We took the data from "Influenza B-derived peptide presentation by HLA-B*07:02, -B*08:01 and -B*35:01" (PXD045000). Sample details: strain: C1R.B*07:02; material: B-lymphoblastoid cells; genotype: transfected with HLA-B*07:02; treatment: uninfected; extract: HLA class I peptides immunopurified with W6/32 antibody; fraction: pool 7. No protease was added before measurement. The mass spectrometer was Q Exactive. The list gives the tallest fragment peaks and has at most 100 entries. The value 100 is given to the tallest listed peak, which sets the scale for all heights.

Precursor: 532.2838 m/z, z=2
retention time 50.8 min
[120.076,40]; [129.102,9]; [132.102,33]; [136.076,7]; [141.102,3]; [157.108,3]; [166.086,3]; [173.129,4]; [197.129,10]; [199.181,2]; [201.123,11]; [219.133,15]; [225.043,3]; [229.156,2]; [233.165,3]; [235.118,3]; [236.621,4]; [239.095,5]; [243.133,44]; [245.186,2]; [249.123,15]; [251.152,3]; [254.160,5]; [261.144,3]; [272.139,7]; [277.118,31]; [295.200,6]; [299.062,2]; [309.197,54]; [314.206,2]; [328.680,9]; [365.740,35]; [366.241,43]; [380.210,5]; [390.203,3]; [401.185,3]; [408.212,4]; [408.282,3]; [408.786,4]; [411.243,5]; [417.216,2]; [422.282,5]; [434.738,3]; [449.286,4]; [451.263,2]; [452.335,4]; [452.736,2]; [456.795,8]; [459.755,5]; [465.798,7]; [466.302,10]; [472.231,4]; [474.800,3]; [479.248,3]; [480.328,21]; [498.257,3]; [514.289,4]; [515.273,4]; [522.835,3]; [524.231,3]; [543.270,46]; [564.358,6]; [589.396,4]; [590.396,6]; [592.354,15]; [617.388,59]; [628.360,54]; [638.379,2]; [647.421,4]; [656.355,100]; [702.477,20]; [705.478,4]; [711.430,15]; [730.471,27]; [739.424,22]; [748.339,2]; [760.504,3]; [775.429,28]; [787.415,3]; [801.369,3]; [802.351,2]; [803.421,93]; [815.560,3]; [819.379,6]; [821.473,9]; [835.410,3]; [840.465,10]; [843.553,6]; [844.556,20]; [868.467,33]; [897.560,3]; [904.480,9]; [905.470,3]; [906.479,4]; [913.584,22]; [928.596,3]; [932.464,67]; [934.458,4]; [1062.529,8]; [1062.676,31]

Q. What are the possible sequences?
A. RPAM[Oxidation]AIFEL (firm, 99%)

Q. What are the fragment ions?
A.
- 132.102: y1 +L
- 261.144: y2 +E
- 408.212: y3 +F
- 254.160: b2 +RP
- 472.231: b4 +AM[Oxidation]
- 236.621: b4++
- 543.270: b5 +A
- 272.139: b5++
- 656.355: b6 +I
- 328.680: b6++
- 803.421: b7 +F
- 932.464: b8 +E
- 243.133: y2-H2O
- 390.203: y3-H2O
- 592.354: b6-CH4SO
- 739.424: b7-CH4SO
- 868.467: b8-CH4SO
- 515.273: a5
- 628.360: a6
- 775.429: a7

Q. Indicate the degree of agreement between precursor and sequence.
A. Error in ppm: -0.1 (calculated m/z 532.2839).